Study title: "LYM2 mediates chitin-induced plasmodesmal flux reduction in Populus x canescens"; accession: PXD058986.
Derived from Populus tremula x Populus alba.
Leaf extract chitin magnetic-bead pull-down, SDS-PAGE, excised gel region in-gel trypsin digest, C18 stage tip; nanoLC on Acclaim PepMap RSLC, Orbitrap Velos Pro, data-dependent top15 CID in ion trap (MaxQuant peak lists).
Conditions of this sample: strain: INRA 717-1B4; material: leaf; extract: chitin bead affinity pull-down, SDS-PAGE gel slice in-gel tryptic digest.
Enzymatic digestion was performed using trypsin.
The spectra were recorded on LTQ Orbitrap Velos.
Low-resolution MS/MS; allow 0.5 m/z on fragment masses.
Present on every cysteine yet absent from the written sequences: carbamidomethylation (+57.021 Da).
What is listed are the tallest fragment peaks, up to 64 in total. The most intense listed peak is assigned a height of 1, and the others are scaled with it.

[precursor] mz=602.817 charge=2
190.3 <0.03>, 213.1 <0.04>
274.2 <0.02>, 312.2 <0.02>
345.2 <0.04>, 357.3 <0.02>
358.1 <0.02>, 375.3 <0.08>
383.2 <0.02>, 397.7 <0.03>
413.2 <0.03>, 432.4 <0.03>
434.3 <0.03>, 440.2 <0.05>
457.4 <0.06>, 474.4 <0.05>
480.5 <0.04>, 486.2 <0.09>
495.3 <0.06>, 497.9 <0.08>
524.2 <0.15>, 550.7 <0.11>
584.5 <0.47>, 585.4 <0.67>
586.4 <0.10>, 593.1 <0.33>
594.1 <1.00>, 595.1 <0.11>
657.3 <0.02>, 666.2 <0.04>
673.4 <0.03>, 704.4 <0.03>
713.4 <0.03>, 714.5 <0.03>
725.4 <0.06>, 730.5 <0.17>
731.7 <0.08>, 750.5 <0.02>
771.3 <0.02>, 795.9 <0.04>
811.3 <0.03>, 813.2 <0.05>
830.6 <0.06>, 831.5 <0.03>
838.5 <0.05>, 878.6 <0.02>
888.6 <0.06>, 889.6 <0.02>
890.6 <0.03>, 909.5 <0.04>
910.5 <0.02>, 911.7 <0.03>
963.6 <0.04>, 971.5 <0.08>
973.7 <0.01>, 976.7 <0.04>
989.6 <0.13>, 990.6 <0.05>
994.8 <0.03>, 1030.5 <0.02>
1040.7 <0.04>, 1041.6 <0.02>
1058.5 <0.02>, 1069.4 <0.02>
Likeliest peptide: TNTGTGAQVTVR
Certainty: 0.99
Modifications: none
Chemical formula: C48H85N17O19
Explained intensity: 60%
Observed mass: 1203.619 Da
Termini: one end was not made by the enzyme
Order taken from the database: T1-N2, G4-T5, A7-Q8
Peak labels: y2 (274.2) | y3 (375.3) | y4 (474.4) | y10^2+ (495.3) | y5-H2O (584.5) | b7-H2O (585.4) | b7-H2O iso1 (586.4) | p-H2O^2+ (594.1) | y6 (673.4) | b8-H2O (713.4) | y7 (730.5) | y7 iso1 (731.7) | b9 (830.6) | y9 (888.6) | y9 iso1 (889.6) | y10-H2O (971.5) | y10 (989.6) | y10 iso1 (990.6) | b11 (1030.5)